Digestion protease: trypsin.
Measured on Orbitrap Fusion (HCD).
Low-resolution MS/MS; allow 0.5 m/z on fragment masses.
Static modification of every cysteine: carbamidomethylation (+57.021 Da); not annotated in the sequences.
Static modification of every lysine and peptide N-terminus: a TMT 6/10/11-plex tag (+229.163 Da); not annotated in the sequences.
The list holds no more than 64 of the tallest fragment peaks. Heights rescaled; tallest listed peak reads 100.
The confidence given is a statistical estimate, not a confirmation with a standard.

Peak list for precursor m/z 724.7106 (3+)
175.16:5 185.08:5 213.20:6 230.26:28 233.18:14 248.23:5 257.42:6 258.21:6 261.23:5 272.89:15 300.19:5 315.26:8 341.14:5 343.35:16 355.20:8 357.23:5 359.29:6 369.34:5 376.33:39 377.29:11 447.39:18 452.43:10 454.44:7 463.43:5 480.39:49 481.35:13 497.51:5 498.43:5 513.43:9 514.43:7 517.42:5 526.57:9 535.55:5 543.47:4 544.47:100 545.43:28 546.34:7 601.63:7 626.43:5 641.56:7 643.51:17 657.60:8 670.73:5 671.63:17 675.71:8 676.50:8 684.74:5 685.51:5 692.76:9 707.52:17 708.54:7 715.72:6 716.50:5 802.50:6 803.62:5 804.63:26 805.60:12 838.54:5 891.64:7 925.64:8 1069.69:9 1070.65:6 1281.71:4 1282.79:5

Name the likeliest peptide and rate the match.
- LHPCTSSGPDSPYPAK [confident]

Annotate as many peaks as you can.
272.89: y3(2+)
315.26: a1
343.35: b1
359.29: y1-17
369.34: b4(2+)
376.33: y1
377.29: y1 M+1
447.39: y2
452.43: a2
480.39: b2
481.35: b2 M+1
526.57: b8-18(2+) or y3-18
535.55: b8(2+)
544.47: y3
545.43: y3 M+1
641.56: b10(2+)
707.52: y4
708.54: y4 M+1
804.63: y5
805.60: y5 M+1
838.54: b5
891.64: y6
925.64: b6
1069.69: b8
1070.65: b8 M+1
1281.71: b10

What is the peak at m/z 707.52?
m/z 707.52 is assigned as y4, that is, the last 4 residues (YPAK), charge 1+.

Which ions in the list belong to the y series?
y1, y2, y3, y4, y5 and y6.

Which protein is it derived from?
Unconventional myosin-XIX (MYO19, Q96H55), residues 675 to 690.